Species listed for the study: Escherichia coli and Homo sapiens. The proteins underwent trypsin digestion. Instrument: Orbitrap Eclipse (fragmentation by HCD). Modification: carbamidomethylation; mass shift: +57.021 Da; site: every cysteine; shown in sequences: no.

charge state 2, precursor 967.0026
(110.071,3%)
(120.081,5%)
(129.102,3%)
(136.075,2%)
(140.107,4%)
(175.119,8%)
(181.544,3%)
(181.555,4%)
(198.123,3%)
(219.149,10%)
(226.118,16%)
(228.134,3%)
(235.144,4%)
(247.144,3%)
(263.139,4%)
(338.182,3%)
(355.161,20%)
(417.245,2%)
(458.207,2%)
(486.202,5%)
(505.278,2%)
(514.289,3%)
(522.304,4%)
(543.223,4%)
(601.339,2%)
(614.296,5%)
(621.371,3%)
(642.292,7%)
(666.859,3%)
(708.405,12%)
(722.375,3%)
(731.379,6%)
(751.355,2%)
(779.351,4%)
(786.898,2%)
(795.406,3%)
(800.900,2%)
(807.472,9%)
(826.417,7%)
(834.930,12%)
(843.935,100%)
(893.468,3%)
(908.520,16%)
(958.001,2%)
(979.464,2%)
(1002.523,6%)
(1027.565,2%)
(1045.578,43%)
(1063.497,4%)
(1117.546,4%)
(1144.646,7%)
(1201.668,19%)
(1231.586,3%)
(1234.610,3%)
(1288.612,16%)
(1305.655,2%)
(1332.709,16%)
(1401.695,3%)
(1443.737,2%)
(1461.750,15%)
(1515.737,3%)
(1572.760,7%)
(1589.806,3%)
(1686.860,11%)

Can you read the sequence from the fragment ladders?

With a charge of 2+, the precursor at m/z 967.0026 amounts to 1931.991 Da as a neutral molecule.

Starting from water plus a proton (19.018), the y series reads from the C-terminus:
y1 175.119: +156.101 = R
y2 338.182: +163.063 = Y
y ion 522.304: +184.122 = a gap consistent with A + L/I
y ion 621.371: +99.067 = V
y ion 708.405: +87.034 = S
y ion 807.472: +99.067 = V
y ion 908.520: +101.048 = T
y ion 1045.578: +137.058 = H
y ion 1144.646: +99.068 = V
y ion 1201.668: +57.022 = G
y ion 1332.709: +131.041 = M
y ion 1461.750: +129.041 = E
y ion 1589.806: +128.056 = Q
y ion 1686.860: +97.054 = P
Whole peptide (MH+) minus the last y ion: 246.14 = a gap consistent with F + V

The steps fix [gap 246.14]PQEMGVHTVSV[gap 184.122]YR, where a mass stands for residues that they leave open.

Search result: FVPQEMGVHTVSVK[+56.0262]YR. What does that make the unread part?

246.14 Da is FV, whose residues add up to 246.137.
184.122 Da is K[+56.0262], whose residues add up to 184.121.
The whole peptide comes to 1931.993 Da, against 1931.991 measured.

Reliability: 90%
Identified fragments:
mz,ion
110.071,imm. H
120.081,imm. F
136.075,imm. Y
175.119,y(1)
198.123,internal-PQ-CO
219.149,a(2)
226.118,internal-PQ
247.144,b(2)
338.182,y(2)
355.161,internal-PQE
486.202,internal-PQEM
505.278,y(3)-NH3
514.289,y(8)-H2O++
522.304,y(3)
543.223,internal-PQEMG
601.339,y(10)++
621.371,y(4)
642.292,internal-PQEMGV
666.859,y(11)++
708.405,y(5)
722.375,y(12)-H2O++
731.379,y(12)++
786.898,y(13)-NH3++
795.406,y(13)++
807.472,y(6)
834.930,y(14)-H2O++
843.935,y(14)++
893.468,y(15)++
908.520,y(7)
958.001,precursor-H2O++
1027.565,y(8)-H2O
1045.578,y(8)
1144.646,y(9)
1201.668,y(10)
1332.709,y(11)
1443.737,y(12)-H2O
1461.750,y(12)
1589.806,y(13)
1686.860,y(14)